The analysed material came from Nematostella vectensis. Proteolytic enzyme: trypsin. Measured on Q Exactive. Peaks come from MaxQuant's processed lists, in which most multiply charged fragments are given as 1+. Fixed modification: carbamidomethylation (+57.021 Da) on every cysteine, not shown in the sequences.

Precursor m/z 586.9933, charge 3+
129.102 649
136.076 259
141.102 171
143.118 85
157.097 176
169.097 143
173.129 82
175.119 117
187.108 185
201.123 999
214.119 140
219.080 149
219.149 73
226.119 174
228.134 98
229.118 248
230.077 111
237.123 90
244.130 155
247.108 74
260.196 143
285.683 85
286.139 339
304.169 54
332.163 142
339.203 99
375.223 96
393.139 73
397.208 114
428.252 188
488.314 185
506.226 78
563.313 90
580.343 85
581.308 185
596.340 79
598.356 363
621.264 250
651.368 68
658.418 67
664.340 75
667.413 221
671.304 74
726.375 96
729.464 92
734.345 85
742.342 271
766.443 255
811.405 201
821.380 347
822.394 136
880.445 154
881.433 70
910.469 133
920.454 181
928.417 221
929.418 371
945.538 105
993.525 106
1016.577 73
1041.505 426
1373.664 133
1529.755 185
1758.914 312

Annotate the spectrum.
y2 +KL 260.196; y3 +D 375.223; y4 +L 488.314; y5 +Y 651.368; y7 +DN 880.445; y8 +L 993.525; y10++ +PA 581.308; b4 428.252; b6 +GI 598.356; b8 +PA 766.443; b3-H2O++ 141.102; b6-H2O 580.343; b7-H2O++ 339.203; a2 143.118; internal DNY 393.139; internal EGIP 397.208; internal LDNY 506.226; imm(Y) 136.076

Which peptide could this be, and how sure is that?
GLKEGIPALDNYLDKL
Confidence in the match: 99%
Runners-up: none close

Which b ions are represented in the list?
b4, b6 and b8.

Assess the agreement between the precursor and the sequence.
Error in ppm: +1.0 (calculated m/z 586.9927).